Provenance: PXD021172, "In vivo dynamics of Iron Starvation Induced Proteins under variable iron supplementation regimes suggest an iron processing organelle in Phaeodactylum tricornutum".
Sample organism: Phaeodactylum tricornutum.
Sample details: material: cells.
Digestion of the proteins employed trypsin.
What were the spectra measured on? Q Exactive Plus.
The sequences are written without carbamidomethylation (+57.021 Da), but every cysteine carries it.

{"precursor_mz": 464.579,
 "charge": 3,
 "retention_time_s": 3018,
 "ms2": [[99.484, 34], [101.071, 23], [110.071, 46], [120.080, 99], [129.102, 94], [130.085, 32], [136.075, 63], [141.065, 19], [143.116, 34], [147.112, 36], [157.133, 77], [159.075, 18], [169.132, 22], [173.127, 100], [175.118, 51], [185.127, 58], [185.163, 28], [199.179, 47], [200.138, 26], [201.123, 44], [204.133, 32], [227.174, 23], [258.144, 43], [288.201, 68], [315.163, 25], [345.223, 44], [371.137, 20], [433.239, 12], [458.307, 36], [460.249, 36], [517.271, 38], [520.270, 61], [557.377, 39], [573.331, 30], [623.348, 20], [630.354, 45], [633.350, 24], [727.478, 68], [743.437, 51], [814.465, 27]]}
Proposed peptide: ECVISGLLSTQGK
Match confidence: good, 90%
Chemical formula: C58H102N16O21S; Matched intensity: 21%; Backbone bonds with an ion: 5 of 12; Source protein: Rab GDP dissociation inhibitor (PTTT1_LOCUS21044, A0A8J9S678); Protein's organism: Phaeodactylum tricornutum; Measured neutral mass: 1390.715 Da
Explained peaks: 129.102 -> y1-H2O, 520.270 -> y5, 147.112 -> y1, 130.085 -> y1-NH3, 204.133 -> y2, 315.163 -> y3-NH3, 633.350 -> y6, 101.071 -> immonium Q, 371.137 -> b3-H2O, 433.239 -> y4